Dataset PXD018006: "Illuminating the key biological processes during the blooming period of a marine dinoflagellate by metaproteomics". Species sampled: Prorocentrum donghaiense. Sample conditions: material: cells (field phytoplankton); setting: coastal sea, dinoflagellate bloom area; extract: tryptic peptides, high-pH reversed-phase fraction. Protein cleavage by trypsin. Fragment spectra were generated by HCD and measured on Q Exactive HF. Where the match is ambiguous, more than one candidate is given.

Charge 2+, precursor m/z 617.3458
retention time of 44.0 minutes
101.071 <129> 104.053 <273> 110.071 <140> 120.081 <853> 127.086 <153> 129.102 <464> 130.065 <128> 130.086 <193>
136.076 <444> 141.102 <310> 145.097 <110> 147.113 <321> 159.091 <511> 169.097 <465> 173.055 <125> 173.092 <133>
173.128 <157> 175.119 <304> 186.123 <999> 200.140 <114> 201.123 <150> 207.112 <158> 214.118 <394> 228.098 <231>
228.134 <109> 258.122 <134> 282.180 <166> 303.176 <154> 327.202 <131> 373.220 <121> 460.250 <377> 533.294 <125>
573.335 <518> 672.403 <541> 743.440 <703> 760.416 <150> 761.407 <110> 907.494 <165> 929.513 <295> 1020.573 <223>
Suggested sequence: NVLFNLSGEIK
Assignment confidence: 99%
Modified residues: none; Chemical formula: C56H92N14O17; Theoretical neutral mass: 1232.6765 Da; Intensity explained: 36%; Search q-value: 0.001; From protein: Cyclin-dependent kinase 2 homolog (PCOR1329_LOCUS31919, A0ABN9SRC0); Residues: 353-363; Measured neutral mass: 1232.677 Da
Peaks accounted for:
- 147.11: y1
- 533.29: y5
- 760.42: y7
- 907.49: y8
- 1020.57: y9
- 214.12: b2
- 327.20: b3
- 129.10: y1-H2O
- 130.09: y1-NH3
- 186.12: a2
- 120.08: imm. F